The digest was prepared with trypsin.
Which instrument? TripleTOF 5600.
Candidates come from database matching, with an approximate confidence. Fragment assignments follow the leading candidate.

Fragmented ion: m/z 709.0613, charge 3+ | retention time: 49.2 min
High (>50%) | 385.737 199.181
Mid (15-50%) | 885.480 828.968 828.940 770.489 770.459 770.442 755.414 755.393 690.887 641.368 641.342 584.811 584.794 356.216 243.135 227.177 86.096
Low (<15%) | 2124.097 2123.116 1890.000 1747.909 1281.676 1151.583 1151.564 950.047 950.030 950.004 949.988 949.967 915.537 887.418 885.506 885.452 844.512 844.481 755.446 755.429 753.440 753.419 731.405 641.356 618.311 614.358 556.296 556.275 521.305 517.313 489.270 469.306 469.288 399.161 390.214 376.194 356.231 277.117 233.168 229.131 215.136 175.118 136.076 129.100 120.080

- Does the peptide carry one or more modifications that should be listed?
  None to report.

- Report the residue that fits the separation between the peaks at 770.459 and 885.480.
  A gap of 115.021 fits aspartate (D), residue mass 115.027.

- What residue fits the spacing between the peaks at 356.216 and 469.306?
  The peaks are 113.090 apart, matching leucine or isoleucine (L/I) with residue mass 113.084.

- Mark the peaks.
  175.118 (y1), 517.313 (y5), 770.459 (y7), 385.737 (y7(2+)), 885.480 (y8), 556.296 (y10(2+)), 584.811 (y11(2+)), 1281.676 (y12), 641.356 (y12(2+)), 690.887 (y13(2+)), 755.414 (y14(2+)), 828.940 (y15(2+)), 950.004 (y17(2+)), 227.177 (b2), 356.216 (b3), 469.306 (b4), 844.481 (b7), 229.131 (y2-17), 753.440 (y7-17), 1151.583 (y11-17), 199.181 (a2), 243.135 (int. LE), 277.117 (int. FE), 489.270 (int. LFEV), 86.096 (imm L/I), 120.080 (imm F)

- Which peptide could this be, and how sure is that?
  LLELFEVIGPEDPRVTAAR
Certainty: confident, 99%

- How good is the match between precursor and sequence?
  The calculated m/z comes out at 709.0599, for an error of +2.0 ppm.

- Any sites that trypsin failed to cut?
  1 left uncut: after R14.